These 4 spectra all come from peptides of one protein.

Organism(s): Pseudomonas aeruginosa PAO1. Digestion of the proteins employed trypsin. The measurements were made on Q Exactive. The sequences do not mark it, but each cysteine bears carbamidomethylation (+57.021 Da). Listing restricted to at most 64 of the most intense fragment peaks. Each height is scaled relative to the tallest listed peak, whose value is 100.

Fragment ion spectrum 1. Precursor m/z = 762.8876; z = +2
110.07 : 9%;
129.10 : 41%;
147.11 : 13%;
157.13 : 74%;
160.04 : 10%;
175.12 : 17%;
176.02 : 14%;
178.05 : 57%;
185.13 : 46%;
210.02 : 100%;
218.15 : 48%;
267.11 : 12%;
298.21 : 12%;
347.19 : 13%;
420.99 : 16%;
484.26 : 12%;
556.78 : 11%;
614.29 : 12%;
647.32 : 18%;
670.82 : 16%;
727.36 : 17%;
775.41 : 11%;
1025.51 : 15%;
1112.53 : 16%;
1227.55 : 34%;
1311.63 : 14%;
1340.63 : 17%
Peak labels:
Imm-H 110.07
y(1)-H2O 129.10
y(1) 147.11
a(2) 157.13
b(2) 185.13
y(2) 218.15
internal HE 267.11
b(3) 298.21
y(3) 347.19
y(4) 484.26
y(9)++ 556.78
y(10)++ 614.29
y(5) 647.32
y(11)++ 670.82
y(12)++ 727.36
y(6) 775.41
y(8) 1025.51
y(9) 1112.53
y(10) 1227.55
y(11) 1340.63
Rank 1: ALLDSSYKYHEAK
Posterior probability: 0.99

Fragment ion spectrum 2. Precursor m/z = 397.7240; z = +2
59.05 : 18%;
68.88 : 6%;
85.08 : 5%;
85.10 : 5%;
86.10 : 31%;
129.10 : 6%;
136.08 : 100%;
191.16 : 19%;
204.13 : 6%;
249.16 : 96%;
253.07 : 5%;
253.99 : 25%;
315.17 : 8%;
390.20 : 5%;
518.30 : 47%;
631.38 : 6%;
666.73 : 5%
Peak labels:
Imm-L/I 86.10
y(1)-H2O 129.10
Imm-Y 136.08
y(2) 204.13
a(2) 249.16
y(3)-H2O 315.17
y(5) 518.30
y(6) 631.38
Rank 1: YIGKEGK
Posterior probability: 0.95

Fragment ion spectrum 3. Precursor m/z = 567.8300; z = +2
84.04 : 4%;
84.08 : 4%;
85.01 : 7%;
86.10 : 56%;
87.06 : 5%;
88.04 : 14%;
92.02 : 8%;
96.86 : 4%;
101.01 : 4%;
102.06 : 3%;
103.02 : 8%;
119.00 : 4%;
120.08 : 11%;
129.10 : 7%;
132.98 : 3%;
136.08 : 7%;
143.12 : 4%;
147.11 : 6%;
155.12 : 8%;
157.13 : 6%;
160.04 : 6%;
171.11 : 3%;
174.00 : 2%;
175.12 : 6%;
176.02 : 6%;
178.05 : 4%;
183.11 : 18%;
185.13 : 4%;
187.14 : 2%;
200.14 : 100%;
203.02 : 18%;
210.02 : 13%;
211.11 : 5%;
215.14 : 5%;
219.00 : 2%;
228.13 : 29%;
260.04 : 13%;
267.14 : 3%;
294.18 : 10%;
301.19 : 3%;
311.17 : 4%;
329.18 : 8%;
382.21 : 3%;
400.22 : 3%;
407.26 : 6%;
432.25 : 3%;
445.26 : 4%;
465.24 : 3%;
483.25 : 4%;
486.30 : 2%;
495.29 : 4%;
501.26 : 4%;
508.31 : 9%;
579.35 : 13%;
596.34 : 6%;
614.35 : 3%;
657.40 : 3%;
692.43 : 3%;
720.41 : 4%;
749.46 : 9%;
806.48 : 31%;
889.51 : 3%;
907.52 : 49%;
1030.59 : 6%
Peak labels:
Imm-K-NH3 84.08
Imm-L/I 86.10
a(1) 87.06
Imm-F 120.08
y(1)-H2O 129.10
internal GI-CO 143.12
y(1) 147.11
internal IA-CO 157.13
internal GI 171.11
internal IA 185.13
internal LT-CO 187.14
a(2) 200.14
b(2)-NH3 211.11
internal LT 215.14
b(2) 228.13
y(2) 294.18
a(3) 301.19
b(3)-H2O 311.17
b(3) 329.18
y(3) 407.26
y(9)-H2O++ 445.26
y(4) 508.31
y(5) 579.35
y(6) 692.43
y(7) 749.46
y(8) 806.48
y(9)-H2O 889.51
y(9) 907.52
Rank 1: NLTGGIATLFK
Posterior probability: 0.99

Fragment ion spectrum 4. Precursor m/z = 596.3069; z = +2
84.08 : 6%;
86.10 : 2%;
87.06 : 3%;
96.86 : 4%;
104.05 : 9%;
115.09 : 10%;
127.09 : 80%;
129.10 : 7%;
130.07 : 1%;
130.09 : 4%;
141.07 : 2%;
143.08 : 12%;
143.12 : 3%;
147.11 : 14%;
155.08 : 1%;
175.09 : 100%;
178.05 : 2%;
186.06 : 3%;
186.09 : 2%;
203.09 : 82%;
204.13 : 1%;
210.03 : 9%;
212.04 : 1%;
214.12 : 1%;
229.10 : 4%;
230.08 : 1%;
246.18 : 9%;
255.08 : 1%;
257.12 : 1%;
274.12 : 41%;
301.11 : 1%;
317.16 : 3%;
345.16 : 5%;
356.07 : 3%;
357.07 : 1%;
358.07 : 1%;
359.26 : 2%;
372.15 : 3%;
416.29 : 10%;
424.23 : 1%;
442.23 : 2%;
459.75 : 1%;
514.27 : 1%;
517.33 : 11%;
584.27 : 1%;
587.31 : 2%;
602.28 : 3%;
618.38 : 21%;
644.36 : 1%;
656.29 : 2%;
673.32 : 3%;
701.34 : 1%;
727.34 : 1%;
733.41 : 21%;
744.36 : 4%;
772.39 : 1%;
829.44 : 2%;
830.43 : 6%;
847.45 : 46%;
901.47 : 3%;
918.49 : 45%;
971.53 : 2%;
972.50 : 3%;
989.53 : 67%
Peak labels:
Imm-K-NH3 84.08
Imm-L/I 86.10
Imm-N 87.06
Imm-M 104.05
internal AA-CO 115.09
y(1)-H2O 129.10
y(1)-NH3 130.09
internal AA 143.08
y(1) 147.11
a(2) 175.09
internal AN 186.09
b(2) 203.09
internal ND 230.08
y(2) 246.18
internal AAN 257.12
b(3) 274.12
internal AND 301.11
a(4) 317.16
b(4) 345.16
y(3) 359.26
internal AAND 372.15
y(4) 416.29
y(8)++ 424.23
y(9)++ 459.75
y(5) 517.33
p-H2O++ 587.31
y(6) 618.38
y(7) 733.41
y(8)-H2O 829.44
y(8)-NH3 830.43
y(8) 847.45
y(9)-NH3 901.47
y(9) 918.49
y(10)-NH3 972.50
y(10) 989.53
Rank 1: AMAANDTTGLVK
Posterior probability: 0.99

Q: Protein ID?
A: Dihydrolipoyl dehydrogenase (lpdG, Q9I3D1).

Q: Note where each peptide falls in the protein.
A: YIGKEGK (36-42), ALLDSSYKYHEAK (59-71), NLTGGIATLFK (101-111), AMAANDTTGLVK (393-404).

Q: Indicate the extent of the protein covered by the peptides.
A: Coverage by residue: 43 of 478 (9%).